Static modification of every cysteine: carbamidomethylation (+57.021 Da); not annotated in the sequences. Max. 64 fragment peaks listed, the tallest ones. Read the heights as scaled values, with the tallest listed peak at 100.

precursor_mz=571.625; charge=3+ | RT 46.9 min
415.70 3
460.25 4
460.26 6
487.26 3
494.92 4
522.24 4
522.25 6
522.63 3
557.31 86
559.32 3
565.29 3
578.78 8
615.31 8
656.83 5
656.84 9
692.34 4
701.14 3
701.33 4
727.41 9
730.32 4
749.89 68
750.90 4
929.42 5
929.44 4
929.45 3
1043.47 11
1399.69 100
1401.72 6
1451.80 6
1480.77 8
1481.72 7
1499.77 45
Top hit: DVVSNREENLPEVGR (prob. 0.99)
Intensity explained: 69%
Precursor neutral mass: 1711.853 Da
Residues the ladder does not order: D1-V2, N5-E8, E12-V13, G14-R15
Identified fragments:
415.70 3 n/a
460.25 4 y4
460.26 6 n/a
487.26 3 n/a
494.92 4 n/a
522.24 4 b9²⁺
522.25 6 n/a
522.63 3 n/a
557.31 86 y5
559.32 3 n/a
565.29 3 n/a
578.78 8 b10²⁺
615.31 8 n/a
656.83 5 n/a
656.84 9 y11²⁺
692.34 4 n/a
701.14 3 n/a
701.33 4 n/a
727.41 9 n/a
730.32 4 n/a
749.89 68 y13²⁺
750.90 4 n/a
929.42 5 n/a
929.44 4 b8
929.45 3 n/a
1043.47 11 b9
1399.69 100 y12
1401.72 6 n/a
1451.80 6 n/a
1480.77 8 y13-H2O
1481.72 7 b13
1499.77 45 n/a

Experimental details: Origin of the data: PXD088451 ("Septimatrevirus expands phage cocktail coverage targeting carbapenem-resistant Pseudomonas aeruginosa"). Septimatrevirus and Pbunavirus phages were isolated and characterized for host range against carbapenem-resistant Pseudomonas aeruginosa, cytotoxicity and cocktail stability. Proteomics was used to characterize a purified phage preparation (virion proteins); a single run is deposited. Peptides were produced with trypsin as the protease. Measurements were performed with timsTOF HT as the instrument.